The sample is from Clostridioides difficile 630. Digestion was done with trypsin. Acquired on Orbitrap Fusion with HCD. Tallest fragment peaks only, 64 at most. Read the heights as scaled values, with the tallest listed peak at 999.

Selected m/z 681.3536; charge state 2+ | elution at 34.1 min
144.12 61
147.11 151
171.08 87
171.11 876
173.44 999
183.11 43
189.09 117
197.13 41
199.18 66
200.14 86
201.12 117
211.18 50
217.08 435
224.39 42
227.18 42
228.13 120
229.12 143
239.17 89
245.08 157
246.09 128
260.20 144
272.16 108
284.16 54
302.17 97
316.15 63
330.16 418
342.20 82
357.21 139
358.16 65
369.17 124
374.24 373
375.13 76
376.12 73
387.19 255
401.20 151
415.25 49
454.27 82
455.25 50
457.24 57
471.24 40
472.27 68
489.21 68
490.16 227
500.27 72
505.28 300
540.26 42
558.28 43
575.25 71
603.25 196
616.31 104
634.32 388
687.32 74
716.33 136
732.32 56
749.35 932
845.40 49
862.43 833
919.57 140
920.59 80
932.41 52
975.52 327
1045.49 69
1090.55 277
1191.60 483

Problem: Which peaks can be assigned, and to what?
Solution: y1 +K at 147.11 | y2 +I at 260.20 | y3 +N at 374.24 | y4 +M at 505.28 | y5 +E at 634.32 | y6 +D at 749.35 | y7 +L at 862.43 | y8 +L at 975.52 | y9 +D at 1090.55 | y10 +T at 1191.60 | b2 +AV at 171.11 | b3 +T at 272.16 | b4 +D at 387.19 | b5 +L at 500.27 | y3-NH3 at 357.21 | y5-H2O at 616.31 | y6-NH3 at 732.32 | y7-NH3 at 845.40 | b4-H2O at 369.17 | int. VT-H2O at 183.11 | int. TD-CO at 189.09 | int. LL-CO at 199.18 | int. NI-CO at 200.14 | int. VT at 201.12 | int. TD at 217.08 | int. LL at 227.18 | int. NI at 228.13 | int. DL at 229.12 | int. DE at 245.08 | int. MN at 246.09 | int. VTD at 316.15 | int. TDL at 330.16 | int. DLL at 342.20 | int. LDE at 358.16 | int. EMN at 375.13 | int. DEM at 376.12 | int. LLDE at 471.24 | int. DEMN at 490.16

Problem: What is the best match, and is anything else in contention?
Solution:
1) AVTDLLDEMNIK - firm, 99%

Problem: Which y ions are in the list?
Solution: y1, y2, y3, y4, y5, y6, y7, y8, y9 and y10.

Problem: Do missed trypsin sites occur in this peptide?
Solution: Zero.

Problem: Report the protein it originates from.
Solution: Aldehyde-alcohol dehydrogenase (adhE1, Q184F6), residues 502 to 513.

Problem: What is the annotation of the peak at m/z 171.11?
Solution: The peak at m/z 171.11 is the ion b2, which here means the first 2 residues (AV), charge 1+.